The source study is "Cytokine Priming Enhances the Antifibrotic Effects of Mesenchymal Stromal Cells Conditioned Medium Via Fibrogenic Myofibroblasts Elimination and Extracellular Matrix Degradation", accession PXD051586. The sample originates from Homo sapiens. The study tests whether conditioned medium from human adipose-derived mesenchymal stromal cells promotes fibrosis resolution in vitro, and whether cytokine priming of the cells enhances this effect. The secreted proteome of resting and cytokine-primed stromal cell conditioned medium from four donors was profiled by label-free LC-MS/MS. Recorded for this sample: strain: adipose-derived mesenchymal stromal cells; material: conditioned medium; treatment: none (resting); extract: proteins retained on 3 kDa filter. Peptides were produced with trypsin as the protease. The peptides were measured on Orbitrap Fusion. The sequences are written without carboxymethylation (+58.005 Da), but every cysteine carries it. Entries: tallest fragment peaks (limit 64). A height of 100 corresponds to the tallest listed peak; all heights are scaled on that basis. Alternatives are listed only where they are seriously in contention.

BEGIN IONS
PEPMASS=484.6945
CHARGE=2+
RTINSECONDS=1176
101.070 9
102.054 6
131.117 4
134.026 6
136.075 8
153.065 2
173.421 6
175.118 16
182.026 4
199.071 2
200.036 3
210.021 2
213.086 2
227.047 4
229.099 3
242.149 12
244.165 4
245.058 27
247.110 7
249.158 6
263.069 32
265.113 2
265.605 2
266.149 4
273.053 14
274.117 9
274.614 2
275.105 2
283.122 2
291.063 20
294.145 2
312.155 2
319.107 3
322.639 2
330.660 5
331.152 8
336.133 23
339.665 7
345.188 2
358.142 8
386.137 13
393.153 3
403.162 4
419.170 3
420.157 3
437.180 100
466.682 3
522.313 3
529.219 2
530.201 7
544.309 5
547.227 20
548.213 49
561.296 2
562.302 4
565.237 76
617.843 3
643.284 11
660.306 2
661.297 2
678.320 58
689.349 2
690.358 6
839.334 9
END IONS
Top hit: ECLQTCR - firm, 99%
Mods: only the fixed ones; Molecular formula: C36H61N11O16S2; Error: +0.5 ppm; Cleavages seen: 6 of 6; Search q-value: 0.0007; From protein: Protein AMBP (AMBP, P02760); Residues: 276-282; Observed mass: 967.374 Da
Fragment assignments: 101.070 imm. Q; 102.054 a1; 175.118 y1; 242.149 LQ internal; 247.110 CL-CO internal; 263.069 a2; 273.053 b2-H2O; 274.117 y4-H2O++; 275.105 CL internal; 283.122 y4++; 291.063 b2; 319.107 y2-NH3; 330.660 y5-H2O++; 331.152 y5-NH3++; 336.133 y2; 339.665 y5++; 386.137 b3-H2O; 403.162 CLQ internal; 419.170 y3-H2O; 420.157 y3-NH3; 437.180 y3; 547.227 y4-H2O; 548.213 y4-NH3; 565.237 y4; 660.306 y5-H2O; 661.297 y5-NH3; 678.320 y5; 839.334 y6